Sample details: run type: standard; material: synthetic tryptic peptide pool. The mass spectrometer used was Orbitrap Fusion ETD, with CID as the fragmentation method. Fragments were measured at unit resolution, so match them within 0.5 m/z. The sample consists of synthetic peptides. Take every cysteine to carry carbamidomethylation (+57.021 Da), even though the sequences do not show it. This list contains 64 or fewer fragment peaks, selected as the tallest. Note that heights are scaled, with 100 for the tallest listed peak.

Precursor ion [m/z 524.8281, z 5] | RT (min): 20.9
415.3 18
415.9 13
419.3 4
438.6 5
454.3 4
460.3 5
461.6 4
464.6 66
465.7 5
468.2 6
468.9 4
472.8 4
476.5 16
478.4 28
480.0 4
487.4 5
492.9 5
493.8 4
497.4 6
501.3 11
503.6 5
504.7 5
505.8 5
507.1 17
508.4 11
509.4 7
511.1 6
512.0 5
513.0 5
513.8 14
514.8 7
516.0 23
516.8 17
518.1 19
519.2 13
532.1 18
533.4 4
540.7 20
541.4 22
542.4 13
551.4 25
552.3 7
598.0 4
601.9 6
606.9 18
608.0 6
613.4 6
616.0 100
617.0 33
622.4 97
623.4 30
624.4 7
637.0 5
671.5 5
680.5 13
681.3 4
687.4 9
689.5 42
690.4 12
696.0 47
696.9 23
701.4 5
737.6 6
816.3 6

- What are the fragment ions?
  476.5 = y7(2+), 622.4 = y9(2+) +YE, 696.0 = y10(2+) +F, 464.6 = y10(3+), 551.4 = b10(2+), 616.0 = b11(2+) +E, 689.5 = b12(2+) +F, 680.5 = b12-H2O(2+)

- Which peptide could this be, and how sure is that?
  HYKPVCGSDGEFYENHCEVHR [good]

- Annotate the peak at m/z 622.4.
  The ion observed at m/z 622.4 is y9(2+). It represents the last 9 residues (YENHCEVHR), charge 2+.

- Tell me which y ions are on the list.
  y7, y9 and y10.

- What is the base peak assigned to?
  m/z 616.0 is b11(2+): the first 11 residues (HYKPVCGSDGE), charge 2+.

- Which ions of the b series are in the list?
  b10, b11 and b12.